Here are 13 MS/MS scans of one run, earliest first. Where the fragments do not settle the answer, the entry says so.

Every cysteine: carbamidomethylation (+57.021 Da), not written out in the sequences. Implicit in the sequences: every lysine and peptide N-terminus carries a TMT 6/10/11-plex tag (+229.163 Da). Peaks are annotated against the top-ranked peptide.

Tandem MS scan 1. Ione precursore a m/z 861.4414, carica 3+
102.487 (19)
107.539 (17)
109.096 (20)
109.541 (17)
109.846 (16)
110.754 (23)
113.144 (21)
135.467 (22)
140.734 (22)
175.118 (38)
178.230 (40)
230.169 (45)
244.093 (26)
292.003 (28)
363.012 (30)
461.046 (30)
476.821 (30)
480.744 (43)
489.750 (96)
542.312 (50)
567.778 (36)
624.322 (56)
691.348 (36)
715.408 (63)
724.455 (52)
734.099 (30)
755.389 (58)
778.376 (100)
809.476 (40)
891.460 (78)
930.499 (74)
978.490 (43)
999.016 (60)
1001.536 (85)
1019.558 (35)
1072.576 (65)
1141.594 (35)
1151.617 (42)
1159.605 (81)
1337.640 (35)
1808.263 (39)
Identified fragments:
y1 +R: 175.118
y7: 715.408
y9 +NT: 930.499
y10 +A: 1001.536
y11 +A: 1072.576
y12 +S: 1159.605
b5: 691.348
b6 +S: 778.376
b7 +I: 891.460
b8 +S: 978.490
y12-H2O: 1141.594
whole tag: 230.169
Assignment: AESSSSISSSASLSAANTPTVGVSR, probability 90%
PTMs: only the fixed ones; From protein: F-BAR domain only protein 2 (FCHO2, A0ABI7YJB6); Location: 520-544; Organism: Felis catus; Precursor neutral mass: 2581.302 Da

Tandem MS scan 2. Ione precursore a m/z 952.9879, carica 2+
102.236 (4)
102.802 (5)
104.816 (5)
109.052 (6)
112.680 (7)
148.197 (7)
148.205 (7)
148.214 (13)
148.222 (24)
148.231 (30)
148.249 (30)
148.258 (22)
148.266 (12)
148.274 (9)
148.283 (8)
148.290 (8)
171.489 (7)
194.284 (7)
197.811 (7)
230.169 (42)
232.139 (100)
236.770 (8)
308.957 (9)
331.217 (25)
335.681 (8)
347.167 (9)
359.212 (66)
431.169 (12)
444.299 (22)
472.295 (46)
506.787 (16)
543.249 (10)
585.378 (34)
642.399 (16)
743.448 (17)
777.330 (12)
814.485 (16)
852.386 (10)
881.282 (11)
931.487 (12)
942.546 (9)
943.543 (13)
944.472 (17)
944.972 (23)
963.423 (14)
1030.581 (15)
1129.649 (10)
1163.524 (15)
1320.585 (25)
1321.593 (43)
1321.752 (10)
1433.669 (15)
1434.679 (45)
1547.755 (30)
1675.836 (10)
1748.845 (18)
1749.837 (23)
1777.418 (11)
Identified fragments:
y2 +GR: 232.139
y3 +D: 347.167
y7: 777.330
y9 +SV: 963.423
y13: 1320.585
y14 +L: 1433.669
b1 +E: 359.212
b2 +I: 472.295
b3 +L: 585.378
b4 +G: 642.399
b5 +T: 743.448
b6 +A: 814.485
b7 +Q: 942.546
y5-NH3: 543.249
a1: 331.217
a2: 444.299
parent-NH3++: 944.472
int VGCN: 431.169
whole tag: 230.169
parent-NH3++ M+1: 944.972
Assignment: EILGTAQSVGCNVDGR, probability 99%
PTMs: only the fixed ones; Precursor neutral mass: 1903.961 Da

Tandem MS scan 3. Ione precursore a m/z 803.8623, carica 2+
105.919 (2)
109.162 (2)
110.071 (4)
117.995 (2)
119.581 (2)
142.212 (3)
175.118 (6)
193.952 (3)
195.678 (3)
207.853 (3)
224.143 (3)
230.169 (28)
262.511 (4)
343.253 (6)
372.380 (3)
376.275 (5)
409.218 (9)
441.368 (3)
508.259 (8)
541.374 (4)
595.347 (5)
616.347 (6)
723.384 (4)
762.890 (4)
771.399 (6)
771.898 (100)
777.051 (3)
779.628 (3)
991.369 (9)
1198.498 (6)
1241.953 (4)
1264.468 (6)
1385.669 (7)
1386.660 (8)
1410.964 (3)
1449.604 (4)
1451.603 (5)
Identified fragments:
y1 +R: 175.118
y3 +YA: 409.218
y7: 991.369
y10 +TGD: 1264.468
b1 +L: 343.253
b4 +TGD: 616.347
b8: 1198.498
whole tag: 230.169
Assignment: LTGDCCFDYAR, probability 90%
PTMs: only the fixed ones; From protein: Somatomedin B and thrombospondin type 1 domain containing (SBSPON, A0ABI7W776); Location: 58-68; Organism: Felis catus; Precursor neutral mass: 1605.710 Da

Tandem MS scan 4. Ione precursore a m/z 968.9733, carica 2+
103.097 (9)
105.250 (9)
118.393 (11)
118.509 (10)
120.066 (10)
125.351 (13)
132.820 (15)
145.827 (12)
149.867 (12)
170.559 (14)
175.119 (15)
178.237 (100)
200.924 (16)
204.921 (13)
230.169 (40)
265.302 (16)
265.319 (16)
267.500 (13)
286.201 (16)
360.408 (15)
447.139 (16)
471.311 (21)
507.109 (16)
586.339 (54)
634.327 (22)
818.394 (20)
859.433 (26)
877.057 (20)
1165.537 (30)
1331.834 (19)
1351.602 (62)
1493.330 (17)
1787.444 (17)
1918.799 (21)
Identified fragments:
y1 +R: 175.119
y5: 634.327
y10: 1165.537
y12 +GE: 1351.602
b3 +AGI: 471.311
b4 +D: 586.339
b7 +GES: 859.433
whole tag: 230.169
Assignment: AGIDGESIGNCPFSQR, probability 90%
PTMs: only the fixed ones; From protein: Chloride intracellular channel protein (CLIC5, A0ABI7Z8C3); Location: 208-223; Organism: Felis catus; Precursor neutral mass: 1935.932 Da

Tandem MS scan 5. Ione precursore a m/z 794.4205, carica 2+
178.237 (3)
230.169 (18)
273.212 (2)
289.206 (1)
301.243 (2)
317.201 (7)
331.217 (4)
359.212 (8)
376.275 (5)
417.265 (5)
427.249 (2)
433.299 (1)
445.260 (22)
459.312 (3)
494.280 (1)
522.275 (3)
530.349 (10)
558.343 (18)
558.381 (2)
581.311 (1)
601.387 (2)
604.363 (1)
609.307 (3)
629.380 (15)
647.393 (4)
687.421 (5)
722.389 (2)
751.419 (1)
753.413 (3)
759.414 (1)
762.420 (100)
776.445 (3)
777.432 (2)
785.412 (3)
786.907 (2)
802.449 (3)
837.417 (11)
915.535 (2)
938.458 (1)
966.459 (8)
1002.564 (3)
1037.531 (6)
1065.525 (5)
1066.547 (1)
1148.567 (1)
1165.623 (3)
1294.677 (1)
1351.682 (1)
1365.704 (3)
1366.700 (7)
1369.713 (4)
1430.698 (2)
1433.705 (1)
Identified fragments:
y1 +K: 376.275
y4 +EVM[+15.9949]: 751.419
b1 +E: 359.212
b2 +Y: 522.275
b3 +S: 609.307
b4 +L: 722.389
b5 +D: 837.417
b6 +E: 966.459
b7 +V: 1065.525
y2-CH4SO: 459.312
y3-CH4SO: 558.381
y3-H2O: 604.363
y4-CH4SO: 687.421
y5-CH4SO: 802.449
y6-CH4SO: 915.535
y7-CH4SO: 1002.564
y8-CH4SO: 1165.623
b8-CH4SO: 1148.567
a1: 331.217
a2: 494.280
a3: 581.311
a6: 938.458
a7: 1037.531
parent-CH4SO++: 762.420
parent-H2O++: 785.412
whole tag: 230.169
Assignment: EYSLDEVM[+15.9949]K, probability 99%
PTMs: oxidation on M8; From protein: Sterol carrier protein 2 (SCP2, A0ABI7ZBT2); Location: 221-229; Organism: Felis catus; Precursor neutral mass: 1586.826 Da

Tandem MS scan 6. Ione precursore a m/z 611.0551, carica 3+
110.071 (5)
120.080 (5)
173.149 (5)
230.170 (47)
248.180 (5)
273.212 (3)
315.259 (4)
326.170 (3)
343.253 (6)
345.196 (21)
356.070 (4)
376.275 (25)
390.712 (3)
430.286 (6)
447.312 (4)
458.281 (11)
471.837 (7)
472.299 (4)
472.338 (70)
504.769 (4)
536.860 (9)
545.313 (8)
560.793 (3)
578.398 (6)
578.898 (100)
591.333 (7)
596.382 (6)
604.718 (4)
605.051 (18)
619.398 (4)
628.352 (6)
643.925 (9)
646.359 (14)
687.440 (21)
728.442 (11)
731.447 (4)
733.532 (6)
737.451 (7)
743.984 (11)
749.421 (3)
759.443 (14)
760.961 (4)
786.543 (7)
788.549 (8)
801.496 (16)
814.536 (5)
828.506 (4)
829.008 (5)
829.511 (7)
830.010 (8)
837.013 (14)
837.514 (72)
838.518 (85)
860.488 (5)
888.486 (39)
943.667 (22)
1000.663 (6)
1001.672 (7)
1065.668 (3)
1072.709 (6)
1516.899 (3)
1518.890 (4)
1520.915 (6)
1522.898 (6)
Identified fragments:
y1 +K: 376.275
y2 +K: 733.532
y4 +PL: 943.667
y4++: 472.338
y5 +E: 1072.709
y5++: 536.860
y7++ +TI: 643.925
y8++ +S: 687.440
y9++ +L: 743.984
b1 +D: 345.196
b2 +L: 458.281
b3 +S: 545.313
b4 +T: 646.359
b5 +I: 759.443
b6 +E: 888.486
b9++ +PLK: 728.442
b4-H2O: 628.352
a2: 430.286
a5: 731.447
a6: 860.488
parent-H2O+++: 605.051
whole tag: 230.170
Assignment: DLSTIEPLKK, probability 50%; alternatively DISTLEPLKK, probability 50%
I/L variants: identical fragment masses.
Precursor neutral mass: 1830.143 Da

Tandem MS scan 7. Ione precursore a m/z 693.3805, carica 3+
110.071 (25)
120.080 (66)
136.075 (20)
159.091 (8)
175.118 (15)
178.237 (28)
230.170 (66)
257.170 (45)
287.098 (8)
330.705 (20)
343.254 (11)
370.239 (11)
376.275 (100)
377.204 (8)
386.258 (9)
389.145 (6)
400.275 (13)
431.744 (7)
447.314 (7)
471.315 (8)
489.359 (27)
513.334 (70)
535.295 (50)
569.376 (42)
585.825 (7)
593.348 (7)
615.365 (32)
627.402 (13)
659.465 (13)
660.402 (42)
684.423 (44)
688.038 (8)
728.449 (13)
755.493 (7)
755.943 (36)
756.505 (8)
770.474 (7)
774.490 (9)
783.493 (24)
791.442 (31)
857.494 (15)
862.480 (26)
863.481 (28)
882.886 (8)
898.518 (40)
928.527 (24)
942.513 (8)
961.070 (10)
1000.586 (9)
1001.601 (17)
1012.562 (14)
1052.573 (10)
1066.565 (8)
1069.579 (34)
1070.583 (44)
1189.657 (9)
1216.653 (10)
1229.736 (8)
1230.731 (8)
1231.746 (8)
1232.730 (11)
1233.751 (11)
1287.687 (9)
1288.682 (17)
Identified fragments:
y1 +K: 376.275
y2 +H: 513.334
y2++: 257.170
y3 +F: 660.402
y3++: 330.705
y4 +M: 791.442
y5 +A: 862.480
y5++: 431.744
y7 +GF: 1066.565
b1 +L: 343.254
b2 +G: 400.275
b4 +LN: 627.402
b5 +G: 684.423
b6 +V: 783.493
b7 +D: 898.518
b8 +N: 1012.562
b9 +G: 1069.579
b10 +F: 1216.653
b11 +A: 1287.687
a6: 755.493
int DNG: 287.098
immonium H: 110.071
immonium F: 120.080
whole tag: 230.170
y5 M+1: 863.481
b9 M+1: 1070.583
Assignment: LGLNGVDNGFAMFHK, probability 99%
PTMs: only the fixed ones; From protein: Acyl-coenzyme A oxidase (ACOX3, A0ABI7Z2U2); Location: 251-265; Organism: Felis catus; Precursor neutral mass: 2077.120 Da

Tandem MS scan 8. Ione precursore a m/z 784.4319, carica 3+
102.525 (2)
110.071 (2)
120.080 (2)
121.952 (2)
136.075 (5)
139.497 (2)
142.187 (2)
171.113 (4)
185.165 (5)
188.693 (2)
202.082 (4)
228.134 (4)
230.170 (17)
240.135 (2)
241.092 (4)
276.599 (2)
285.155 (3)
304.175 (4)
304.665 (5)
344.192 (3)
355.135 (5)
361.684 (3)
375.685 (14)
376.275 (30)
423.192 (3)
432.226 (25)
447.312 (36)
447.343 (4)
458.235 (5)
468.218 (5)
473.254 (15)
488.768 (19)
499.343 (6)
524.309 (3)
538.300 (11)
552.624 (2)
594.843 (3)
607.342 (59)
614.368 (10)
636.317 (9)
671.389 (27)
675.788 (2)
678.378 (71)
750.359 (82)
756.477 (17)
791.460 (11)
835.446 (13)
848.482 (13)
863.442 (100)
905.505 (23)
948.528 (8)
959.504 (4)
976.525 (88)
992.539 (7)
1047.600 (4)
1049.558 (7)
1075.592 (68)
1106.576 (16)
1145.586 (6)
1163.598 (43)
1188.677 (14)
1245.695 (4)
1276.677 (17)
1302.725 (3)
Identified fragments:
y1 +K: 376.275
y2 +A: 447.312
y3 +C: 607.342
y3++: 304.175
y4 +A: 678.378
y5 +L: 791.460
y6 +G: 848.482
y7 +G: 905.505
y8 +S: 992.539
y9 +G: 1049.558
y10 +G: 1106.576
y11 +G: 1163.598
y12 +I: 1276.677
b2 +QD: 473.254
b3 +Y: 636.317
b4 +N: 750.359
b5 +L: 863.442
b6 +L: 976.525
b7 +V: 1075.592
b8 +I: 1188.677
b9 +G: 1245.695
b10 +G: 1302.725
y11-H2O: 1145.586
b6-NH3: 959.504
a5: 835.446
a6: 948.528
a7: 1047.600
int IG: 171.113
int GGS: 202.082
int NL: 228.134
int IGGG: 285.155
immonium Y: 136.075
whole tag: 230.170
Assignment: QDYNLLVIGGGSGGLACAK, probability 99%
PTMs: only the fixed ones; From protein: thioredoxin-disulfide reductase (NADPH) (TXNRD2, A0ABI7ZIH2); Location: 40-58; Organism: Felis catus; Precursor neutral mass: 2350.274 Da

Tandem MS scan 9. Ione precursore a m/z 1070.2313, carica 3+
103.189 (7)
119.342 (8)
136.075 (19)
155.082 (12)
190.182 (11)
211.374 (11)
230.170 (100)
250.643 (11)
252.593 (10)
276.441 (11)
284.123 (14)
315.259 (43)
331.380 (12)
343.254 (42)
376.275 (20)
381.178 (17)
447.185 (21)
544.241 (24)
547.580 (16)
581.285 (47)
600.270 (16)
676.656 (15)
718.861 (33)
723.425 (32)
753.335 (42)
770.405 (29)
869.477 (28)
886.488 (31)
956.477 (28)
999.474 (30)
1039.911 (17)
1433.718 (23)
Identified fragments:
y4: 581.285
y6 +GD: 753.335
y10++: 718.861
y23++: 1433.718
b1 +L: 343.254
b5: 723.425
b6 +Y: 886.488
a1: 315.259
int PG: 155.082
int PGE: 284.123
int PPGE: 381.178
int PGEY: 447.185
int PPGEY: 544.241
immonium Y: 136.075
whole tag: 230.170
Assignment: LPPGEYILVPSTFEPNKDGDFCVR, probability 90%
PTMs: only the fixed ones; From protein: Calpain-2 catalytic subunit (CAPN2, A0ABI7WJN4); Location: 477-500; Organism: Felis catus; Precursor neutral mass: 3207.672 Da

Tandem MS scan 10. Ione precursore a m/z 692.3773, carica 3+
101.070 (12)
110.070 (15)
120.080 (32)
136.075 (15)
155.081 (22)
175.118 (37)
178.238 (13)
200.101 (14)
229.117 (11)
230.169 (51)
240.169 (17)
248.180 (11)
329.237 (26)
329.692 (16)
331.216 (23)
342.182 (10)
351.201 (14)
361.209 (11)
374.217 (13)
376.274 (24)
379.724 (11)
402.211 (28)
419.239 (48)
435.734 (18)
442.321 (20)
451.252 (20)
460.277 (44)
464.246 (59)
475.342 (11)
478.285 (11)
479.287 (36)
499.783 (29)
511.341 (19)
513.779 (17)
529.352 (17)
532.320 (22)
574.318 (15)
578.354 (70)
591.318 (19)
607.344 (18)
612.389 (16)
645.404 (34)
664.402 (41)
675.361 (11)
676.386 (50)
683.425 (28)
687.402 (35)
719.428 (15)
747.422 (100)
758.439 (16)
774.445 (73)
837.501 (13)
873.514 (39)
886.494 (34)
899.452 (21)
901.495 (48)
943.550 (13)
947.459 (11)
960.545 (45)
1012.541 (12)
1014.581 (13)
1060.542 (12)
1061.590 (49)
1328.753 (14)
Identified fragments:
y1 +R: 175.118
b1 +M: 361.209
b2 +V: 460.277
b4 +GG: 574.318
b5 +I: 687.402
b6 +A: 758.439
b7 +Q: 886.494
y8-CH4SO: 899.452
y9-CH4SO: 1012.541
immonium Q: 101.070
whole tag: 230.169
Assignment: MVGGIAQIIAAQEEM[+15.9949]LR, probability 90%
PTMs: oxidation on M15; From protein: Talin 1 (TLN1, A0ABI7X3Y4); Location: 2511-2527; Organism: Felis catus; Precursor neutral mass: 2074.110 Da

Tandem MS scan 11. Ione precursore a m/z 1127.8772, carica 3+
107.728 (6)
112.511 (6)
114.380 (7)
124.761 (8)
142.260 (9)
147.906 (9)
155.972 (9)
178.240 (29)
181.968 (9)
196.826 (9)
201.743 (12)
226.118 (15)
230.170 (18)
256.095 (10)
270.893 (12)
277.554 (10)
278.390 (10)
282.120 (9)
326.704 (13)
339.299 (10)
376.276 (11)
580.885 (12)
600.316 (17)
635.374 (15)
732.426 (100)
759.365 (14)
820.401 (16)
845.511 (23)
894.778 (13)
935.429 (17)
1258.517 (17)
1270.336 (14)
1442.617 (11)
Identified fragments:
y1 +K: 376.276
y3 +QM: 635.374
y4 +P: 732.426
y5 +I: 845.511
b4: 600.316
b6 +GY: 820.401
b7 +D: 935.429
b9 +CY: 1258.517
int PQ: 226.118
whole tag: 230.170
Assignment: ASPDGYDCYFDNVGGEFSNIVIPQMK, probability 90%
PTMs: only the fixed ones; From protein: Prostaglandin reductase 1 (PTGR1, A0ABI7WG65); Location: 239-264; Organism: Felis catus; Precursor neutral mass: 3380.610 Da

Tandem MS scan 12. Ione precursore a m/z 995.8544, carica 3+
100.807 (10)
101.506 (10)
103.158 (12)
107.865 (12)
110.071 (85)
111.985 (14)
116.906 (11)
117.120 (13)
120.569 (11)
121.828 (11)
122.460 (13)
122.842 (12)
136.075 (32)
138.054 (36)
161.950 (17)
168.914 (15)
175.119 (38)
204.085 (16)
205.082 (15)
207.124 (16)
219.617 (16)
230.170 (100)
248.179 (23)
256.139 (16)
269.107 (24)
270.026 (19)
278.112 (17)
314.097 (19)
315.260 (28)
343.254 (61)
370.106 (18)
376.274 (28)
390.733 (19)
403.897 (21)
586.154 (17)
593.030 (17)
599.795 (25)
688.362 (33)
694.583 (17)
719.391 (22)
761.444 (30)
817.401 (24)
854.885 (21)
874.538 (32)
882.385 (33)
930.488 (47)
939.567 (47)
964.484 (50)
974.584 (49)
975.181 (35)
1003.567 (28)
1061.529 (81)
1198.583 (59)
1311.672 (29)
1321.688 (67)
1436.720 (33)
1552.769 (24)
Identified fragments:
y1 +R: 175.119
y6: 688.362
y7 +E: 817.401
y8 +L: 930.488
y9 +M: 1061.529
y10 +H: 1198.583
y10++: 599.795
y11 +L: 1311.672
b1 +I: 343.254
b5: 761.444
b7 +LE: 1003.567
b7-CH4SO: 939.567
a1: 315.260
immonium H: 110.071
whole tag: 230.170
Assignment: ITGM[+15.9949]LLEIDNSELLHMLESPESLR, probability 90%
PTMs: oxidation on M4; Precursor neutral mass: 2984.541 Da

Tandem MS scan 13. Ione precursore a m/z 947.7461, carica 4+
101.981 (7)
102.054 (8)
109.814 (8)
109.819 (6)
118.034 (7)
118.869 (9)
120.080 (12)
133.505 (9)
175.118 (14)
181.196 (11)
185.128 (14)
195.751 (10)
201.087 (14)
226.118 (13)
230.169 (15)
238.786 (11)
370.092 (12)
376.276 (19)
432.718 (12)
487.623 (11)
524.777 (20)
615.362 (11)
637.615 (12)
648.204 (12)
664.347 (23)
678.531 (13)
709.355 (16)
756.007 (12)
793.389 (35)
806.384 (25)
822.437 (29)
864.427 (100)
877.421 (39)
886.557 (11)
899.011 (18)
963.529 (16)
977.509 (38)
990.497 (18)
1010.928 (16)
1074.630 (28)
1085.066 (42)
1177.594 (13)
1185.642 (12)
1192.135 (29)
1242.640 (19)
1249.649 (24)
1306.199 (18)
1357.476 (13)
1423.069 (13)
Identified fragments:
y1 +R: 175.118
y7: 886.557
y9 +ST: 1074.630
y13++: 899.011
y14++ +E: 963.529
y16++ +NE: 1085.066
y18++ +TL: 1192.135
y19++ +D: 1249.649
y20++ +L: 1306.199
b4: 664.347
b5 +E: 793.389
b6 +A: 864.427
b7 +I: 977.509
b9 +AE: 1177.594
int AI: 185.128
int EA: 201.087
immonium E: 102.054
immonium F: 120.080
whole tag: 230.169
Assignment: TAFDEAIAELDTLNEESYKDSTLIMQLLR, probability 90%
PTMs: only the fixed ones; From protein: 14-3-3 domain-containing protein (YWHAB, A0ABI7YDN1); Location: 226-254; Organism: Felis catus; Precursor neutral mass: 3786.955 Da

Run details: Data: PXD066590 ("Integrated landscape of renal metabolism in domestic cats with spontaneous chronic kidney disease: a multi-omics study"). This one is from Felis catus. The study profiles metabolic reprogramming in the kidneys of domestic cats with spontaneous chronic kidney disease, comparing healthy controls, early-stage (IRIS 1/2) and late-stage (IRIS 3/4) CKD. Renal cortex and medulla proteomes were measured with TMT 6-plex multiplexing, with pooled reference channels in every set, alongside serum metabolomics and tissue RNA-seq. The sample: material: kidney cortex. Cleaved with trypsin. Data acquired on Orbitrap Fusion Lumos.